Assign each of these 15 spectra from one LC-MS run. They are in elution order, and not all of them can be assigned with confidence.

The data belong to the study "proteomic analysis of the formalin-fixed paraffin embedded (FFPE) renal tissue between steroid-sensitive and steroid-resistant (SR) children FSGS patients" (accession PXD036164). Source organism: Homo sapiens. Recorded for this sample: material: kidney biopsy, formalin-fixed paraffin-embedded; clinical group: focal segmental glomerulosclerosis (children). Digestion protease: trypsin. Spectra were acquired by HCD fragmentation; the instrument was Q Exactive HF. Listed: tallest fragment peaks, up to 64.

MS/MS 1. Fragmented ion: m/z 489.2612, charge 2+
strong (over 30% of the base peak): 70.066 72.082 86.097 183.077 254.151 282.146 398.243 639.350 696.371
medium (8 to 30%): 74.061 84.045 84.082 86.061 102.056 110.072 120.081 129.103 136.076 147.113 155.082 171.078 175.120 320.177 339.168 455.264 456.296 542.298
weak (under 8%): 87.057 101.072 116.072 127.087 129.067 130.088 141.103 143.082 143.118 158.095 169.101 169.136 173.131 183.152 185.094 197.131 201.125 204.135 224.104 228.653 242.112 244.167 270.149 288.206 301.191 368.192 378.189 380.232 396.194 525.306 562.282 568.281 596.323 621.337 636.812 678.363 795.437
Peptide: [Formyl]-GPVGPSGPPGK, highly likely
Monoisotopic mass: 976.4978 Da; Mass error: +10.3 ppm; Measured neutral mass: 976.508 Da
Fragment assignments: 70.07 (immonium P); 72.08 (immonium V); 84.08 (immonium K-17); 129.10 (y1-18); 130.09 (y1-17); 147.11 (y1); 155.08 (a2); 169.14 (internal PV-28); 183.08 (b2); 185.09 (internal PS); 197.13 (internal PV); 204.14 (y2); 254.15 (a3); 282.15 (b3); 301.19 (y3); 320.18 (y7^2); 339.17 (b4); 380.23 (y4-18); 398.24 (y4); 455.26 (y5); 542.30 (y6); 621.34 (y7-18); 639.35 (y7); 678.36 (y8-18); 696.37 (y8); 795.44 (y9)

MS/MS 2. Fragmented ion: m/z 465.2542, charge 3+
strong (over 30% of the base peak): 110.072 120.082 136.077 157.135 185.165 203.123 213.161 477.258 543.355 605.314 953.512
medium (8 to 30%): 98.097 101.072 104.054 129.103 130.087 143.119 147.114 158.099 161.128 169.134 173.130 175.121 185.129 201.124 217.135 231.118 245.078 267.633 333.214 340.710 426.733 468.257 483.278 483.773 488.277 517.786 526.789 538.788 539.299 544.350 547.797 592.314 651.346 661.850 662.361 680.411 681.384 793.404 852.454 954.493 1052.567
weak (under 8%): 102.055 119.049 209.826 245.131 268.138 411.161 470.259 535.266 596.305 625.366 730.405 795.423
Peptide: ALDEATK[Methyl]YALER, highly likely
Monoisotopic mass: 1392.7249 Da; Mass error: +11.4 ppm; Measured neutral mass: 1392.741 Da
Fragment assignments: 102.06 (immonium E); 136.08 (immonium Y); 157.14 (a2); 175.12 (y1); 185.13 (b2); 483.28 (y8^2); 488.28 (y4); 538.79 (y9-18^2); 547.80 (y9^2); 596.31 (y10-18^2); 605.31 (y10^2); 651.35 (y5); 661.85 (y11^2)

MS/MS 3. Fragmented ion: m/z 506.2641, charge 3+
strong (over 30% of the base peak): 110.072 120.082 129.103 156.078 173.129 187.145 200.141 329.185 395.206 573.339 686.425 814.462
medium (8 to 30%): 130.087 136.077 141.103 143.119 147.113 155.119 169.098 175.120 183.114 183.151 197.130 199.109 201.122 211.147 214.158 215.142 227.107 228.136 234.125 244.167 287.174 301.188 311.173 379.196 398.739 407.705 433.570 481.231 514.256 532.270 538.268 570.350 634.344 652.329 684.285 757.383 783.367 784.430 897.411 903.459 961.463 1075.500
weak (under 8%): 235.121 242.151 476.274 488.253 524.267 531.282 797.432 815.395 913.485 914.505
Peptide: NITLNFGPQHPAAH, almost certain
Monoisotopic mass: 1515.7583 Da; Mass error: +8.0 ppm; Measured neutral mass: 1515.770 Da; Termini: one end was not made by the enzyme
Fragment assignments: 110.07 (immonium H); 120.08 (immonium F); 156.08 (y1); 200.14 (a2); 228.14 (b2); 301.19 (a3); 311.17 (b3-18); 329.19 (b3); 379.20 (y7^2); 395.21 (y4); 407.71 (y8^2); 481.23 (y9^2); 532.27 (y5); 538.27 (y10^2); 757.38 (y7); 961.46 (y9); 1075.50 (y10)

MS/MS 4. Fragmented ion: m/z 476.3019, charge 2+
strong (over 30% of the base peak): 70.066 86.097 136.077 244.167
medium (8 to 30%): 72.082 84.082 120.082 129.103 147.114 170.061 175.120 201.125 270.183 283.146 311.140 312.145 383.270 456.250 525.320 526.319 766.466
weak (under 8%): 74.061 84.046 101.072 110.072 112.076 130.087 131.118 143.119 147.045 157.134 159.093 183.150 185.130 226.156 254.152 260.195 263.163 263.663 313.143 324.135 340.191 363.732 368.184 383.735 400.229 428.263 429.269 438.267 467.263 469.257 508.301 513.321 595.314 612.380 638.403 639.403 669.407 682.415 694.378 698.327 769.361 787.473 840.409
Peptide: LK[Formyl]LIPDPK, about even or [Formyl]-LKLIPDPK, about even
Measured neutral mass: 950.589 Da
Fragment assignments (first sequence): 70.07 (immonium P); 84.08 (immonium K-17); 86.10 (immonium L/I); 129.10 (y1-18); 130.09 (y1-17); 147.11 (y1); 226.16 (y2-18); 244.17 (y2); 270.18 (b2); 383.27 (b3); 456.25 (y4); 682.42 (y6); 787.47 (b7-18)

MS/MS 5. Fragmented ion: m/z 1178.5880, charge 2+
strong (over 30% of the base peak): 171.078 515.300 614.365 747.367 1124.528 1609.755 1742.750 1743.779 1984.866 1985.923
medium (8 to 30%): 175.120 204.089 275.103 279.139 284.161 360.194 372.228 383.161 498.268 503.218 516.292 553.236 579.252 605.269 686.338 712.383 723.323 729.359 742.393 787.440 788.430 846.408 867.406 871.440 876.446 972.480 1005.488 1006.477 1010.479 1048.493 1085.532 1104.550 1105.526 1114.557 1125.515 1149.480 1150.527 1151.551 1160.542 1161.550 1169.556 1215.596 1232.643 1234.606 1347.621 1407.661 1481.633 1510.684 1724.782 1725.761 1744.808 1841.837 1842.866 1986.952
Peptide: K[Methyl]TQPYDVYDQVEFDVPVGSR, highly likely
Monoisotopic mass: 2355.1383 Da; Mass error: +9.8 ppm; Measured neutral mass: 2355.161 Da
Fragment assignments: 175.12 (y1); 372.23 (b3); 498.27 (y5-17); 515.30 (y5); 614.37 (y6); 729.36 (b6-18); 747.37 (b6); 876.45 (y8); 1005.49 (y9); 1010.48 (b17-18^2); 1048.49 (y18-17^2); 1104.55 (y10); 1124.53 (b9); 1169.56 (precursor-18^2); 1215.60 (y11-17); 1232.64 (y11); 1609.76 (y14); 1724.78 (y15); 1725.76 (b14-17); 1841.84 (b15)

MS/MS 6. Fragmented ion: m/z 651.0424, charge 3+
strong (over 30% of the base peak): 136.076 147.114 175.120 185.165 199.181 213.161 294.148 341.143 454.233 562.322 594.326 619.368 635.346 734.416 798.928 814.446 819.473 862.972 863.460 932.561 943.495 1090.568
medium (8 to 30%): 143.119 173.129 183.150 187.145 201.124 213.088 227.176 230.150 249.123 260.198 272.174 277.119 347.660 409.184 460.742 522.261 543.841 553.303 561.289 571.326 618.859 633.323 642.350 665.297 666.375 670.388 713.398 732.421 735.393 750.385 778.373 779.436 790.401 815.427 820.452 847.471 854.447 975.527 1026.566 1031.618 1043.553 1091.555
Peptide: IIKPC[Carbamidomethyl]NH[Carbamidomethyl]VLSLSFPIR, more likely than not
Measured neutral mass: 1950.105 Da
Fragment assignments: 175.12 (y1); 199.18 (a2); 227.18 (b2); 460.74 (b7^2); 619.37 (y5); 670.39 (y11^2); 750.39 (y12^2); 778.37 (internal PC[Carbamidomethyl]NH[Carbamidomethyl]VL); 790.40 (y13-17^2); 798.93 (y13^2); 819.47 (y7); 854.45 (y14-17^2); 862.97 (y14^2); 932.56 (y8); 1031.62 (y9)

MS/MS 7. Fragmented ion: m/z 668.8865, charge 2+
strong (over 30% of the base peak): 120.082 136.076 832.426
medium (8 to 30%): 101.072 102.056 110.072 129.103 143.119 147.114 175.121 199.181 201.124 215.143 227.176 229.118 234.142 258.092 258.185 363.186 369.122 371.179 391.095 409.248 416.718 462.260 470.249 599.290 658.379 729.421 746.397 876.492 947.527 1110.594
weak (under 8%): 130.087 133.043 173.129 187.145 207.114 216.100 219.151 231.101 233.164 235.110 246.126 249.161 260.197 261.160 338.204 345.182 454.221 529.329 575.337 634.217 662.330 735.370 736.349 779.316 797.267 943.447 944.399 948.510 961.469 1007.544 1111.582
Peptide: no confident match
Measured neutral mass: 1335.758 Da

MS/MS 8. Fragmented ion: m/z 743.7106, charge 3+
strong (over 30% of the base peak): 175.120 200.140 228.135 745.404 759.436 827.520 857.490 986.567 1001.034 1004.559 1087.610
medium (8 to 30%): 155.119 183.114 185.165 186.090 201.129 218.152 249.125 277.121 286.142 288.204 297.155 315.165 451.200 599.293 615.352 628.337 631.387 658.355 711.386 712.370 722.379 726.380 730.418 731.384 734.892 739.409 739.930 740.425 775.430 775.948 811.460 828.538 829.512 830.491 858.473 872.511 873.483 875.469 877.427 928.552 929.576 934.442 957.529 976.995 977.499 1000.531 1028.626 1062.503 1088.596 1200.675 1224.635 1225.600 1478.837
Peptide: FETEK[Methyl]NNGAGYFLEHLAFK, less likely or FETE[Methyl]KNNGAGYFLEHLAFK, less likely
Measured neutral mass: 2228.110 Da
Fragment assignments (first sequence): 183.11 (y3^2); 249.13 (a2); 277.12 (b2); 615.35 (y5); 726.38 (y6-18); 857.49 (y7); 934.44 (b8); 977.00 (y17^2); 977.50 (y17^2 isotope); 1004.56 (y8); 1062.50 (b10); 1224.64 (y10)

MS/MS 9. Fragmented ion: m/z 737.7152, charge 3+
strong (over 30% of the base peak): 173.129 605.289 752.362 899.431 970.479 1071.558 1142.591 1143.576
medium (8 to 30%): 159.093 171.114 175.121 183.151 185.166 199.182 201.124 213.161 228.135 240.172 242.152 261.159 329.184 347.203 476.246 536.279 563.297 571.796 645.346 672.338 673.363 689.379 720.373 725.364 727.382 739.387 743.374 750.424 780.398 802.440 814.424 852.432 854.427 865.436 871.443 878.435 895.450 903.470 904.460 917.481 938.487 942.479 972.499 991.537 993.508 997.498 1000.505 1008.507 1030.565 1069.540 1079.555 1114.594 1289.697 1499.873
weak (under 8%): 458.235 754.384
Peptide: TVQPK[Methyl]PDYGAAVAFFEETAR, more likely than not or TVQPKPD[Methyl]YGAAVAFFEETAR, less likely
Measured neutral mass: 2210.124 Da
Fragment assignments (first sequence): 171.11 (internal AV); 173.13 (a2); 175.12 (y1); 201.12 (b2); 228.14 (internal VQ); 240.17 (internal PK[Methyl]); 242.15 (internal AAV); 329.18 (b3); 347.20 (y3); 458.24 (y4-18); 476.25 (y4); 536.28 (b10^2); 571.80 (b11^2); 605.29 (y5); 672.34 (internal PK[Methyl]PDYG); 752.36 (y6); 899.43 (y7); 970.48 (y8); 997.50 (y18-17^2); 1000.51 (b9); 1069.54 (y9); 1071.56 (b10); 1114.59 (a11); 1142.59 (b11)

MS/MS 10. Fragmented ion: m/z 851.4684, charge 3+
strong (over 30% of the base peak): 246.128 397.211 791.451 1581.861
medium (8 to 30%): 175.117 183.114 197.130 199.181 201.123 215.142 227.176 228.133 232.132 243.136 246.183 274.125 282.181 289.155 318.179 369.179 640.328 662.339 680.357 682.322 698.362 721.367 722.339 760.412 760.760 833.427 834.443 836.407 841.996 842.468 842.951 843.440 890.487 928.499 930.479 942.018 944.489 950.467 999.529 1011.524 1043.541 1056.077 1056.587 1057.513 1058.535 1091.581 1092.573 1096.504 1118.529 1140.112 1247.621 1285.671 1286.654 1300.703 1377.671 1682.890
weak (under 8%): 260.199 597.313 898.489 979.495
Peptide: C[Carbamidomethyl]IPALDSLTPANEDQK[Methyl]IGIEIIK, less likely or C[Carbamidomethyl]IPALDSLTPANEDQKIGIE[Methyl]IIK, less likely or C[Carbamidomethyl]IPALDSLTPANE[Methyl]DQKIGIEIIK, less likely or C[Carbamidomethyl]IPALDSLTPANED[Methyl]QKIGIEIIK, less likely
Measured neutral mass: 2551.383 Da
Fragment assignments (first sequence): 246.13 (a2); 260.20 (y2); 274.13 (b2); 282.18 (internal IPA); 597.31 (internal PALDSL); 760.41 (y21^3); 791.45 (y14^2); 898.49 (y16^2); 942.02 (y17^2); 999.53 (y18^2); 1056.08 (y19^2); 1056.59 (y19^2 isotope); 1091.58 (y20^2); 1140.11 (y21^2); 1581.86 (y14); 1682.89 (y15)

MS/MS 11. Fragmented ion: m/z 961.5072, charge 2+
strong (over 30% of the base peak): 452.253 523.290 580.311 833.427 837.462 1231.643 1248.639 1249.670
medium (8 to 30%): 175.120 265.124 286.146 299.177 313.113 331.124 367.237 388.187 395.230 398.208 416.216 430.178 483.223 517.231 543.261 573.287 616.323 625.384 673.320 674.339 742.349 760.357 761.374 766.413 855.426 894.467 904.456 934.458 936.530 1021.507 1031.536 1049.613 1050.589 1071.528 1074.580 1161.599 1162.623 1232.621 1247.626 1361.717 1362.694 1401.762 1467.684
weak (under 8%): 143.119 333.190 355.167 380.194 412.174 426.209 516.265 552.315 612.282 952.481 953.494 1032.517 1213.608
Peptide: [Carbamidomethyl]-GMTTLLSSLGAQC[Carbamidomethyl]VIASR, less likely
Measured neutral mass: 1921.000 Da
Fragment assignments: 175.12 (y1); 333.19 (y3); 430.18 (b4-18); 543.26 (b5-18); 761.37 (b7); 833.43 (y7); 904.46 (y8); 952.48 (precursor-18^2); 1074.58 (y10); 1161.60 (y11); 1248.64 (y12); 1361.72 (y13)

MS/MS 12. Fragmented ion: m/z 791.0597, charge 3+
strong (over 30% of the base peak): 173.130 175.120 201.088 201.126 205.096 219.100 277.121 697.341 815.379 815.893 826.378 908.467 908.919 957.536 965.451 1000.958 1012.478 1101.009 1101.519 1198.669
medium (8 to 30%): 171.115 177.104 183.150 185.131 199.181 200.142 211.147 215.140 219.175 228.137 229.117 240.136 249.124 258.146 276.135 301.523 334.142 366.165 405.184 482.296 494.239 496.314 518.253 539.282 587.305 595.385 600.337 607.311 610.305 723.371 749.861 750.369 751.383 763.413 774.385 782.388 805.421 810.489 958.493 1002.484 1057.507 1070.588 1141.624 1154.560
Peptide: GISLANWMC[Carbamidomethyl]LAK[Methyl]WESGYNTR, highly likely
Monoisotopic mass: 2370.1249 Da; Mass error: +13.6 ppm; Measured neutral mass: 2370.157 Da
Fragment assignments: 171.12 (b2); 175.12 (y1); 240.14 (b3-18); 258.15 (b3); 539.28 (b6-17); 610.31 (y5); 749.86 (y12^2); 750.37 (y12^2 isotope); 815.38 (y13^2); 826.38 (y7); 965.45 (y15^2); 1000.96 (y16^2); 1057.51 (y17^2); 1101.01 (y18^2); 1101.52 (y18^2 isotope); 1154.56 (y9)

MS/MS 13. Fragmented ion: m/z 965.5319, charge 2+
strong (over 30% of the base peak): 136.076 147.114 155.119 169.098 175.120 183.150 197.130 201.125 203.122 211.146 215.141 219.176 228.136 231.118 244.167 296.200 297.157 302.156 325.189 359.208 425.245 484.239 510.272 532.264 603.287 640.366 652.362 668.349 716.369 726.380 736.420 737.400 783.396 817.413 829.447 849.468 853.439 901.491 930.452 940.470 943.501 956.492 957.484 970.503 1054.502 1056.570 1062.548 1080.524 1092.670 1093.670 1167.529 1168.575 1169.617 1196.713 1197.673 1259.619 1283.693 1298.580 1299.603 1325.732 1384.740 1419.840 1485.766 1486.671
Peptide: FSPLTTNLINLLAE[Carbamidomethyl]NGR, more likely than not
Measured neutral mass: 1929.049 Da
Fragment assignments: 175.12 (y1); 603.29 (y5); 716.37 (y6); 829.45 (y7); 943.50 (y8); 1056.57 (y9); 1197.67 (b11-17); 1283.69 (y11); 1384.74 (y12)

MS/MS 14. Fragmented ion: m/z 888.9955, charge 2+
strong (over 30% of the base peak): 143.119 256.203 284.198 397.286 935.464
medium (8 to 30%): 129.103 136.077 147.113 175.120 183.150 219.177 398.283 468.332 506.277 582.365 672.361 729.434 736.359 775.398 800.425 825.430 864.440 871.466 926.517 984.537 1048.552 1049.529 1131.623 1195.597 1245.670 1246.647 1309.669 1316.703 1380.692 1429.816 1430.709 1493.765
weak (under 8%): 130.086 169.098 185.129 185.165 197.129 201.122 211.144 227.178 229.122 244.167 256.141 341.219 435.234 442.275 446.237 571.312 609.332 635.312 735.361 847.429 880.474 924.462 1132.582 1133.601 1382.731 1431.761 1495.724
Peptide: [Carbamidomethyl]-ILLANFLAQTEALM[Oxidation]R, more likely than not
Measured neutral mass: 1775.976 Da
Fragment assignments: 143.12 (a1); 175.12 (y1); 185.13 (internal LA); 227.18 (internal LL); 256.20 (a2); 284.20 (b2); 397.29 (b3); 435.23 (y3); 506.28 (y4); 582.37 (b5); 635.31 (y5); 729.43 (b6); 736.36 (y6); 800.43 (y7-64); 864.44 (y7); 871.47 (y8-64); 880.47 (precursor-17^2); 935.46 (y8); 1048.55 (y9); 1131.62 (y10-64); 1195.60 (y10); 1245.67 (y11-64); 1309.67 (y11); 1316.70 (y12-64); 1380.69 (y12); 1493.77 (y13)

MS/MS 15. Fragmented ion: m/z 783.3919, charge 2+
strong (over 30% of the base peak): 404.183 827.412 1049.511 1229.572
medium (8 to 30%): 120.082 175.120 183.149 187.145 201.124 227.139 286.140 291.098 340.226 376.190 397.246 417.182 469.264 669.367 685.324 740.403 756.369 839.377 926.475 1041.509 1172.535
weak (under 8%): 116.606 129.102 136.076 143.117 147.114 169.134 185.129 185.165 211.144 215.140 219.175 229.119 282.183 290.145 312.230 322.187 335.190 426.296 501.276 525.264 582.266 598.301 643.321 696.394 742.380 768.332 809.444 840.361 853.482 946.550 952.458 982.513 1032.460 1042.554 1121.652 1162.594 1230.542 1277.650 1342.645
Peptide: [Formyl]-DFLIPIAWYEDR, highly likely
Monoisotopic mass: 1564.7562 Da; Mass error: +8.3 ppm; Measured neutral mass: 1564.769 Da
Fragment assignments: 120.08 (immonium F); 136.08 (immonium Y); 175.12 (y1); 282.18 (internal PIA); 290.15 (y2); 291.10 (b2); 376.19 (a3); 404.18 (b3); 525.26 (y8^2); 768.33 (y5); 839.38 (y6); 952.46 (y7); 1049.51 (y8); 1162.59 (y9)